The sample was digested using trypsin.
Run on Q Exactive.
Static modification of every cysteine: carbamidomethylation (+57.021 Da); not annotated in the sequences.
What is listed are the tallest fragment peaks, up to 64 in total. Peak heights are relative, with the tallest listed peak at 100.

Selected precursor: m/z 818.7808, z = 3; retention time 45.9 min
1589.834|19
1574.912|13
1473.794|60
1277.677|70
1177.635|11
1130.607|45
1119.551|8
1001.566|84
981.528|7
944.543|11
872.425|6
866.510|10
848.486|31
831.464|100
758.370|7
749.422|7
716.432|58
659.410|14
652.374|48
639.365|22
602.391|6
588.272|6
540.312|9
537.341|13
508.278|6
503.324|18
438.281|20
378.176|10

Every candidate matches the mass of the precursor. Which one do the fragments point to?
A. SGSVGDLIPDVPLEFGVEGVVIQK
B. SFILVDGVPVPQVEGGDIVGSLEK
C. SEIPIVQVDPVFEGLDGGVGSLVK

Result: C, SEIPIVQVDPVFEGLDGGVGSLVK.

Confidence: 0.99
Fragment assignments: 831.464 y9, 1001.566 y11, 1277.677 y13, 1473.794 y15, 716.432 y8, 1130.607 y12, 848.486 b8-H2O, 639.365 b6, 503.324 y5, 659.410 y7, 537.341 internal PIVQV, 1177.635 b11, 944.543 y10, 866.510 b8, 540.312 b5, 749.422 b7-H2O, 981.528 b9, 602.391 y6